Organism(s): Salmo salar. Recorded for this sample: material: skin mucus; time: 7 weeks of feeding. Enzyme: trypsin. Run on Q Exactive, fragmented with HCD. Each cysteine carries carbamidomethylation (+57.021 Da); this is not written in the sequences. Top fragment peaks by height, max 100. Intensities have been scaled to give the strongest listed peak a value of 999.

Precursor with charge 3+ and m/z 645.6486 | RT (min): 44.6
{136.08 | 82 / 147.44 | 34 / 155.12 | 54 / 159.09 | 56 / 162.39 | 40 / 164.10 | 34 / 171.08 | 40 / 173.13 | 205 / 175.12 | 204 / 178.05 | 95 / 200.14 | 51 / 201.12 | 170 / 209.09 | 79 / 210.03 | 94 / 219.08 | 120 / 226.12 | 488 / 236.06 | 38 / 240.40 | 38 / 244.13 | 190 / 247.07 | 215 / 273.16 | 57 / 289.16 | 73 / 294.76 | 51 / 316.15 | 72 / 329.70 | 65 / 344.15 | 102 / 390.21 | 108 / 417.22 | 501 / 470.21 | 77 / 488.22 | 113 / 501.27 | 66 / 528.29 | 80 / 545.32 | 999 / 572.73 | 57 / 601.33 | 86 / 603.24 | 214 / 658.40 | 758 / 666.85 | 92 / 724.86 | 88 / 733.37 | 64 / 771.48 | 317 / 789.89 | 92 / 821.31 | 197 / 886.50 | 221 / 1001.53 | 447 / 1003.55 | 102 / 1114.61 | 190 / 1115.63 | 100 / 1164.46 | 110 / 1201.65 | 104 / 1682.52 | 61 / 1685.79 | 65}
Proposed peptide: (ac)-ADKMDMSLDDIIKQNR
Certainty: near certain, 99%
Modifications: acetylation on the N-terminus | Molecular formula: C79H135N23O29S2 | Monoisotopic mass: 1933.9237 Da | Precursor neutral mass: 1933.924 Da | Order taken from the database: A1-K3
Fragment annotation: y1 = 175.12 | y2 = 289.16 | y3 = 417.22 | y4 = 545.32 | y4²⁺ = 273.16 | y5 = 658.40 | y5²⁺ = 329.70 | y6 = 771.48 | y7 = 886.50 | y8 = 1001.53 | y8²⁺ = 501.27 | y9 = 1114.61 | y10 = 1201.65 | y10²⁺ = 601.33 | y11²⁺ = 666.85 | y13²⁺ = 789.89 | b4 = 488.22 | b5 = 603.24 | b7 = 821.31 | b10 = 1164.46 | y4-NH3 = 528.29 | b4-H2O = 470.21 | int SL-CO = 173.13 | int SL = 201.12 | int MS = 219.08 | int DK = 244.13 | int MD = 247.07 | int SLD = 316.15 | int LDD = 344.15